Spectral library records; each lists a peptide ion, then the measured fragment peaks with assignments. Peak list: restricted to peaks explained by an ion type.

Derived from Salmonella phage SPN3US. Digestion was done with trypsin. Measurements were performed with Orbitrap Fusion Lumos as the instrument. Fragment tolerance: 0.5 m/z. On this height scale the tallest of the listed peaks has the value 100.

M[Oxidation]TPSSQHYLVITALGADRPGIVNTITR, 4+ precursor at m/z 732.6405
110.2 8 (Imm-H)
120.1 7 (a1)
136.1 15 (Imm-Y)
157.2 20 (y1-H2O)
175.2 10 (y1)
221.2 25 (a2)
249.1 29 (b2)
531.4 9 (b9++)
564.1 27 (y10++)
580.8 7 (b10++)
685.6 87 (y13++)
741.9 28 (y14++)
761.0 7 (y21+++)
777.8 51 (y15++)
828.0 45 (y16++)
861.7 12 (y24+++)
884.5 33 (y17++)
894.2 100 (y25+++)
931.3 7 (b8-NH3)
934.0 21 (y18++)
970.6 8 (y9)
990.8 33 (y19++)
1072.4 23 (y20++)
Match probability: 0.99